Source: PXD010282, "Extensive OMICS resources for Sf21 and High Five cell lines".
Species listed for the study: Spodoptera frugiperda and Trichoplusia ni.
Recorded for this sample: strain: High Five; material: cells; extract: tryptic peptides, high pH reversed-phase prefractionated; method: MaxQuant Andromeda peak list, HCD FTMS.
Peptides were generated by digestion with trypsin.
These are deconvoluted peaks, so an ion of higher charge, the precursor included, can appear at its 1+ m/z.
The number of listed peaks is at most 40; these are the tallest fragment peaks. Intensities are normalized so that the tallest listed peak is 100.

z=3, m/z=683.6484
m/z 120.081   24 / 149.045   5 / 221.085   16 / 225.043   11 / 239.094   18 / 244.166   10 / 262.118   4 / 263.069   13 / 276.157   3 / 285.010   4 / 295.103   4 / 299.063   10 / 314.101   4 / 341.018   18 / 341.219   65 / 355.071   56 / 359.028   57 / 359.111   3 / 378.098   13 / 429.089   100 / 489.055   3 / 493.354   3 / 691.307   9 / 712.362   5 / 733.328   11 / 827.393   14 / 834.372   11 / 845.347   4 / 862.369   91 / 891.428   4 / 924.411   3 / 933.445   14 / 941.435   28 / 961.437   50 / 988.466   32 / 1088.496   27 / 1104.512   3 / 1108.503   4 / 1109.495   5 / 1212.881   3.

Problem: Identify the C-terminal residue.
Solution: Lysine (K)

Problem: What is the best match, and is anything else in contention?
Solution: ERFENGEVFNDENQPPK - 0.99

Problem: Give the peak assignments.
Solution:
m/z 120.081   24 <imm F> / 149.045   5 <none> / 221.085   16 <none> / 225.043   11 <none> / 239.094   18 <none> / 244.166   10 <y2> / 262.118   4 <internal FN> / 263.069   13 <none> / 276.157   3 <none> / 285.010   4 <none> / 295.103   4 <none> / 299.063   10 <none> / 314.101   4 <none> / 341.018   18 <none> / 341.219   65 <y3> / 355.071   56 <none> / 359.028   57 <none> / 359.111   3 <none> / 378.098   13 <none> / 429.089   100 <none> / 489.055   3 <none> / 493.354   3 <none> / 691.307   9 <none> / 712.362   5 <y6> / 733.328   11 <b6> / 827.393   14 <y7> / 834.372   11 <a7> / 845.347   4 <b7-NH3> / 862.369   91 <b7> / 891.428   4 <none> / 924.411   3 <y8-NH3> / 933.445   14 <a8> / 941.435   28 <y8> / 961.437   50 <b8> / 988.466   32 <none> / 1088.496   27 <y9> / 1104.512   3 <none> / 1108.503   4 <b9> / 1109.495   5 <none> / 1212.881   3 <none>.

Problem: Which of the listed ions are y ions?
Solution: y2, y3, y6, y7, y8 and y9.

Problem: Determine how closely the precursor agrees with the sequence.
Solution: From the calculated m/z, 683.6485, an error of -0.1 ppm follows.